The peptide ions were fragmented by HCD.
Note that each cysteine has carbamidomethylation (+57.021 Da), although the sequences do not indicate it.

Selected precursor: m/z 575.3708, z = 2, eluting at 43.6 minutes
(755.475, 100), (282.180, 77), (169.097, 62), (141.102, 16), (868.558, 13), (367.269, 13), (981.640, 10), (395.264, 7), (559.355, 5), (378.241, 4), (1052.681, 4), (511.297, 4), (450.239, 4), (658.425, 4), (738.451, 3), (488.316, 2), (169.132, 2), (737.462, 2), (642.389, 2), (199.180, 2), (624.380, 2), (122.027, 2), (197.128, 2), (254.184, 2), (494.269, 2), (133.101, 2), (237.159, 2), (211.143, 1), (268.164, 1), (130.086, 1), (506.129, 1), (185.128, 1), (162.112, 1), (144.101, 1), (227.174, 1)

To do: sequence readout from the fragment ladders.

Converting the precursor at m/z 575.3708 (2+) to neutral mass gives 1148.727 Da.

Reading from the C-terminal end, the y series starts at water plus a proton (19.018):
y? 488.316: +469.298 = a gap of unknown composition
y? 559.355: +71.039 = A
y? 658.425: +99.070 = V
y? 755.475: +97.050 = P
y? 868.558: +113.083 = L/I
y? 981.640: +113.082 = L/I
y? 1052.681: +71.041 = A
From the final y ion to the full peptide (MH+): 97.05 = P

Reading from the N-terminal end, the b series starts at a proton (1.007):
b2 169.097: +168.090 = a mass that would fit A + P
b3 282.180: +113.083 = L/I
b4 395.264: +113.084 = L/I

Combined: PALLPVA[469.298]. These steps give only the mass of each gap. I and L are not distinguished.

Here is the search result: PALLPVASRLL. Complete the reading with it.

- SRLL: calculated 469.301, observed 469.298
Calculated mass 1148.728 Da; observed 1148.727 Da.

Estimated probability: 99%
Peak identities: 488.32 is y4+ | 559.36 is y5+ +A | 658.43 is y6+ +V | 755.48 is y7+ +P | 378.24 is y7++ | 868.56 is y8+ +L | 981.64 is y9+ +L | 1052.68 is y10+ +A | 169.10 is b2+ +PA | 282.18 is b3+ +L | 395.26 is b4+ +L | 227.17 is y2-H2O+ | 737.46 is y7-H2O+ | 738.45 is y7-NH3+ | 141.10 is a2+ | 254.18 is a3+ | 367.27 is a4+ | 169.13 is int(PV-CO) | 185.13 is int(AL) | 197.13 is int(PV) | 211.14 is int(LP) | 268.16 is int(PVA) | 511.30 is int(PVASR) | 624.38 is int(PVASRL)